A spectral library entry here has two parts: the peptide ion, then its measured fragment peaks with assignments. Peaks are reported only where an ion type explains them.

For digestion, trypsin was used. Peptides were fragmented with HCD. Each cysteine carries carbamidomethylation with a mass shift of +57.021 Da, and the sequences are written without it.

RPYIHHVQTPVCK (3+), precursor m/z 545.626
129.103 <27%> <y_1-H2O>
130.086 <15%> <y_1-NH3>
133.043 <21%> <Imm-C(cam)>
147.113 <23%> <y_1>
237.134 <10%> <b_2-NH3>
289.133 <11%> <y_2-H2O>
290.116 <9%> <y_2-NH3>
307.144 <59%> <y_2>
388.201 <10%> <y_3-H2O>
402.717 <57%> <b_6²⁺>
452.252 <22%> <b_7²⁺>
484.756 <12%> <y_8²⁺>
485.252 <11%> <y_4-H2O>
503.263 <35%> <y_4>
516.286 <29%> <b_8²⁺>
530.310 <15%> <b_4>
557.800 <46%> <b_9-H2O²⁺>
566.805 <22%> <b_9²⁺>
604.312 <14%> <y_5>
615.336 <7%> <b_10²⁺>
639.373 <22%> <a_5>
664.867 <11%> <b_11²⁺>
667.368 <100%> <b_5>
715.351 <12%> <y_6-NH3>
732.372 <12%> <y_6>
804.424 <18%> <b_6>
831.437 <14%> <y_7>
903.497 <8%> <b_7>
Est. probability: 0.99

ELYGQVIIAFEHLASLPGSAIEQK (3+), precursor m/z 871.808
186.088 <11%> <int. GQ>
200.141 <12%> <int. QV-CO>
215.139 <79%> <a_2>
228.135 <12%> <int. QV>
243.133 <38%> <b_2>
285.156 <15%> <int. GQV>
313.149 <10%> <int. PGSA>
386.204 <18%> <y_3-H2O>
388.187 <18%> <b_3-H2O>
404.207 <9%> <y_3>
448.218 <15%> <int. YGQV>
462.234 <11%> <int. LYGQ>
573.264 <10%> <b_5-H2O>
672.340 <10%> <b_6-H2O>
675.879 <10%> <y_13²⁺>
732.394 <14%> <y_7>
829.439 <100%> <y_8>
849.440 <13%> <y_16²⁺>
942.525 <10%> <y_9>
962.523 <33%> <y_18²⁺>
1029.548 <17%> <y_10>
1067.594 <9%> <y_20-NH3²⁺>
1100.600 <36%> <y_11>
1104.616 <17%> <y_21²⁺>
1186.152 <12%> <y_22²⁺>
1213.674 <22%> <y_12>
Est. probability: 0.99

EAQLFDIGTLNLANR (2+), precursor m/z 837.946
120.081 <72%> <Imm-F>
175.119 <30%> <y_1>
183.077 <16%> <b_2-H2O>
200.103 <13%> <int. AQ>
311.136 <64%> <b_3-H2O>
329.146 <52%> <b_3>
376.185 <17%> <int. LFD>
424.216 <19%> <b_4-H2O>
587.332 <13%> <y_5>
801.466 <17%> <y_7>
858.481 <100%> <y_8>
971.566 <42%> <y_9>
1086.592 <60%> <y_10>
1233.659 <64%> <y_11>
1346.749 <25%> <y_12>
Est. probability: 0.99